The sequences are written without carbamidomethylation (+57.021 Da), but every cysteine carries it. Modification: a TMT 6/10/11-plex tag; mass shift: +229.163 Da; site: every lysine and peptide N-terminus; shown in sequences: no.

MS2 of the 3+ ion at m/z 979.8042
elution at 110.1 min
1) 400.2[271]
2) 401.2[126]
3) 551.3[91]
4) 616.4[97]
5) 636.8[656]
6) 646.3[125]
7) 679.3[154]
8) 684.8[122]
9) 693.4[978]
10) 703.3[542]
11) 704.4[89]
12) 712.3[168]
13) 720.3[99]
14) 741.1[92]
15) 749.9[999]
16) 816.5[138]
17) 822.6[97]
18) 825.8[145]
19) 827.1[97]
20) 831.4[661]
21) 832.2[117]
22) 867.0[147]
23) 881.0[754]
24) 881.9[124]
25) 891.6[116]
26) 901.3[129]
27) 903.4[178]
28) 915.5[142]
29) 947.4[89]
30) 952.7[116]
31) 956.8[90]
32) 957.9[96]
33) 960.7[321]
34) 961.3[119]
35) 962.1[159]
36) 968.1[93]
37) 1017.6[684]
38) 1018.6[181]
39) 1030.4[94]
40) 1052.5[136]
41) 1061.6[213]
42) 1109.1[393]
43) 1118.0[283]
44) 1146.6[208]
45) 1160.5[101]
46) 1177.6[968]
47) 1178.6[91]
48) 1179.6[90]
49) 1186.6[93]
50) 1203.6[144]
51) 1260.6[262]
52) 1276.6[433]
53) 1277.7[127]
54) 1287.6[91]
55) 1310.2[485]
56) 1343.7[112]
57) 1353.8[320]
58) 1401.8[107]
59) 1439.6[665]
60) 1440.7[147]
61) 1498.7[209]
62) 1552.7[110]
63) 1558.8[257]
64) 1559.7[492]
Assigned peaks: 551.3 b8^2, 636.8 b10^2, 646.3 y6, 693.4 b11^2, 703.3 y7, 704.4 y7 13C, 720.3 y14^2, 749.9 b12^2, 816.5 y8, 822.6 b13-18^2, 831.4 b13^2, 881.0 b14^2, 901.3 b6, 903.4 y9, 960.7 b15^2 or y10, 1017.6 y11, 1018.6 y11 13C, 1030.4 b7, 1052.5 b18-18^2, 1061.6 b18^2, 1109.1 b19-18^2, 1118.0 b19^2, 1146.6 b20^2, 1160.5 y12-17, 1177.6 y12, 1178.6 y12 13C, 1203.6 b21^2, 1260.6 b22^2, 1276.6 y13, 1277.7 y13 13C, 1310.2 b23^2, 1353.8 b24^2, 1439.6 y14, 1440.7 y14 13C, 1498.7 b12, 1552.7 y15
Proposed sequence: CSHGMVEANGLIYVCGGSLGNNVSGR
Assignment confidence: 0.99
Mods: only the fixed ones | Precursor mass error: +0.5 ppm | Intensity explained: 76% | Bonds covered: 17 of 25 | Residues whose order the peaks leave open: C1-V6, N9-G10, G25-R26

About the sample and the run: This one is from Homo sapiens. The sample: run type: fraction series; strain: Jurkat; material: cells; health: T-cell acute lymphoblastic leukemia cell line; time: 4 hours; tmt channels: vehicle (DMSO) x3, ALV1 1 µM, ALV2 1 µM; fraction: 7. Proteins were proteolysed with trypsin. Fragmentation: CID; instrument: Orbitrap Fusion Lumos. The fragment scans are low resolution (about ±0.5 m/z).